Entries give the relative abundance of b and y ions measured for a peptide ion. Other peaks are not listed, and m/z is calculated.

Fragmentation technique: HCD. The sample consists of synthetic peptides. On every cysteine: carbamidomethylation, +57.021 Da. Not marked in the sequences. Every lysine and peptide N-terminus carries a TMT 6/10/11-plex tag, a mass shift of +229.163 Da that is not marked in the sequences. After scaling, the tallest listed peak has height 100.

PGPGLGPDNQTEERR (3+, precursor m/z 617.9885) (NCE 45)
(166.114,31%) y2 2+; (175.119,100%) y1; (230.635,12%) y3 2+; (327.223,2%) b1; (331.220,11%) y2; (345.680,2%) y5 2+; (384.244,54%) b2; (409.709,3%) y6 2+; (460.263,7%) y3; (466.731,20%) y7 2+
(481.297,3%) b3; (538.319,95%) b4; (572.771,3%) y9 2+; (589.305,3%) y4; (601.281,5%) y10 2+; (651.403,32%) b5; (657.823,2%) y11 2+; (686.334,2%) y12 2+; (690.353,5%) y5; (708.424,40%) b6
(734.861,4%) y13 2+; (763.371,4%) y14 2+; (818.411,2%) y6; (839.423,2%) b14 2+; (920.504,10%) b8; (932.454,5%) y7; (1034.547,3%) b9; (1047.481,1%) y8; (1144.534,1%) y9; (1201.556,2%) y10

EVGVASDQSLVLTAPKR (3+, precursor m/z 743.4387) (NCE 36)
(175.119,33%) y1; (315.218,12%) y3 2+; (350.737,8%) y4 2+; (359.213,73%) b1; (401.261,12%) y5 2+; (457.803,19%) y6 2+; (458.281,35%) b2; (507.337,20%) y7 2+; (515.303,34%) b3; (563.879,11%) y8 2+
(607.395,13%) y9 2+; (614.371,88%) b4; (629.430,46%) y3; (671.424,56%) y10 2+; (685.408,72%) b5; (700.467,37%) y4; (728.938,7%) y11 2+; (772.440,49%) b6; (801.514,79%) y5; (807.972,27%) y13 2+
(857.507,10%) y14 2+; (886.017,31%) y15 2+; (887.467,82%) b7; (914.598,100%) y6; (935.552,36%) y16 2+; (1013.667,68%) y7; (1015.526,20%) b8; (1027.599,22%) b16 2+; (1102.558,41%) b9; (1126.751,20%) y8
(1213.783,22%) y9; (1215.642,27%) b10; (1314.710,17%) b11; (1341.842,9%) y10; (1427.794,5%) b12; (1456.869,6%) y11; (1543.901,10%) y12; (1614.938,15%) y13; (1714.006,3%) y14; (1771.027,2%) y15

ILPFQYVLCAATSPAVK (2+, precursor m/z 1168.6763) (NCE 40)
(343.254,100%) b1; (376.276,50%) y1; (456.338,81%) b2; (475.344,20%) y2; (553.391,4%) b3; (643.434,70%) y4; (700.460,13%) b4; (730.466,24%) y5; (828.518,30%) b5; (831.514,16%) y6
(902.551,14%) y7; (973.588,11%) y8; (991.581,27%) b6; (1090.650,21%) b7; (1133.619,15%) y9; (1203.734,12%) b8; (1246.703,15%) y10; (1345.771,5%) y11; (1363.765,6%) b9; (1434.802,5%) b10
(1505.839,4%) b11; (1508.834,3%) y12; (1606.886,1%) b12; (1636.893,1%) y13; (1881.014,4%) y15

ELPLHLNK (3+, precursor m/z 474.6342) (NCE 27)
(302.205,3%) y3 2+; (359.213,3%) b1; (370.734,37%) y4 2+; (376.276,13%) y1; (410.250,100%) b5 2+; (466.792,26%) b6 2+; (472.297,18%) b2; (475.803,4%) y6 2+; (490.319,76%) y2; (523.813,9%) b7 2+
(532.345,2%) y7 2+; (569.350,5%) b3; (603.403,71%) y3; (682.434,81%) b4; (740.462,6%) y4; (819.493,4%) b5

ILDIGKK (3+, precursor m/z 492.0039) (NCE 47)
(343.254,64%) b1; (367.270,3%) y2 2+; (376.276,55%) y1; (395.781,9%) y3 2+; (452.323,31%) y4 2+; (456.338,21%) b2; (509.837,6%) y5 2+; (566.379,12%) y6 2+; (571.365,100%) b3; (684.449,8%) b4
(733.534,2%) y2; (741.471,6%) b5; (790.555,9%) y3; (903.639,3%) y4; (1018.666,3%) y5; (1131.750,2%) y6

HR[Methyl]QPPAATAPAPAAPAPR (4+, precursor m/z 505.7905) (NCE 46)
(172.108,4%) y3 2+; (175.119,28%) y1; (220.634,11%) y4 2+; (256.153,7%) y5 2+; (272.172,25%) y2; (333.206,16%) b3 2+; (340.198,8%) y7 2+; (343.209,16%) y3; (367.229,8%) b1; (381.732,22%) b4 2+
(424.243,6%) y9 2+; (430.259,10%) b5 2+; (440.262,100%) y4; (465.777,78%) b6 2+; (501.296,62%) b7 2+; (510.285,6%) y11 2+; (511.299,44%) y5; (537.346,9%) b2; (551.820,81%) b8 2+; (582.336,56%) y6
(587.338,41%) b9 2+; (635.865,6%) b10 2+; (665.404,8%) b3; (671.383,7%) b11 2+; (679.389,55%) y7; (750.426,7%) y8; (1001.584,6%) b7; (1173.669,5%) b9

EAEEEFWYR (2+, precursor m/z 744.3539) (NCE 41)
(175.119,71%) y1; (338.182,17%) y2; (359.213,41%) b1; (430.250,24%) b2; (524.262,11%) y3; (559.292,47%) b3; (671.330,26%) y4; (688.335,65%) b4; (800.373,15%) y5; (817.378,100%) b5
(929.415,12%) y6; (964.446,24%) b6; (1058.458,3%) y7; (1129.495,15%) y8; (1150.525,2%) b7

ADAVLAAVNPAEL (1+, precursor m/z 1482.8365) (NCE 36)
(301.207,9%) b1; (416.234,56%) b2; (429.234,5%) y4; (487.271,70%) b3; (586.340,100%) b4; (699.424,87%) b5; (770.461,97%) b6; (841.498,73%) b7; (940.567,16%) b8; (1054.609,10%) b9

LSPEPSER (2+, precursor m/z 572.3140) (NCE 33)
(175.119,55%) y1; (304.162,3%) y2; (343.254,37%) b1; (401.190,2%) y7 2+; (430.286,32%) b2; (488.246,100%) y4; (656.382,99%) b4; (714.342,24%) y6; (801.374,31%) y7; (840.466,7%) b6
(969.509,20%) b7

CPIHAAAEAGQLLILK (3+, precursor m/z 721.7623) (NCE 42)
(369.202,98%) b4 2+; (376.276,100%) y1; (390.201,21%) b1; (404.720,90%) b5 2+; (440.239,83%) b6 2+; (475.758,55%) b7 2+; (487.254,7%) b2; (489.360,83%) y2; (540.279,60%) b8 2+; (575.797,23%) b9 2+
(600.338,64%) b3; (602.444,42%) y3; (604.308,19%) b10 2+; (668.337,16%) b11 2+; (715.528,34%) y4; (737.397,18%) b4; (828.612,12%) y5; (879.471,8%) b6; (1013.692,5%) y7